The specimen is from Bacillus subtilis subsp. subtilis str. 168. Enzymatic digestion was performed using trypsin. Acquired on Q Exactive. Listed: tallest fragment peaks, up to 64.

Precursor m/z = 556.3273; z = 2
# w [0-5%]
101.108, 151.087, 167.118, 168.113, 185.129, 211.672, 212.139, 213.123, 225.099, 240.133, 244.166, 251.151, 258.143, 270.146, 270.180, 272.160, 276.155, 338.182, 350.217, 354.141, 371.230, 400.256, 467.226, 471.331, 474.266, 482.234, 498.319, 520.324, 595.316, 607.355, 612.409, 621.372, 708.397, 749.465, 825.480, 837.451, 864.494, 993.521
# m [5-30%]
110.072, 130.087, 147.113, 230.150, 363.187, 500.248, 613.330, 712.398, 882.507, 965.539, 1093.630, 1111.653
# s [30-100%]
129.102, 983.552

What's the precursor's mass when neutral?
1110.640 Da = 2 × (m/z − 1.00728).

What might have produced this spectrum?
KTGLVIHSEK
Match probability: 99%

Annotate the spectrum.
147.113 = y1+ | 276.155 = y2+ | 363.187 = y3+ | 500.248 = y4+ | 613.330 = y5+ | 712.398 = y6+ | 825.480 = y7+ | 882.507 = y8+ | 983.552 = y9+ | 230.150 = b2+ | 400.256 = b4+ | 612.409 = b6+ | 749.465 = b7+ | 965.539 = b9+ | 129.102 = y1-H2O+ | 130.087 = y1-NH3+ | 258.143 = y2-H2O+ | 482.234 = y4-H2O+ | 595.316 = y5-H2O+ | 864.494 = y8-H2O+ | 212.139 = b2-H2O+ | 213.123 = b2-NH3+ | 270.146 = b3-NH3+ | 474.266 = b9-H2O++ | 101.108 = a1+ | 1111.653 = parent+ | 225.099 = internal-HS | 251.151 = internal-IH | 270.180 = internal-GLV | 272.160 = internal-TGL | 338.182 = internal-IHS | 350.217 = internal-VIH | 354.141 = internal-HSE | 371.230 = internal-TGLV | 467.226 = internal-IHSE | 110.072 = imm H

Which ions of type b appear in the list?
b2, b4, b6, b7 and b9.

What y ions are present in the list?
y1, y2, y3, y4, y5, y6, y7, y8 and y9.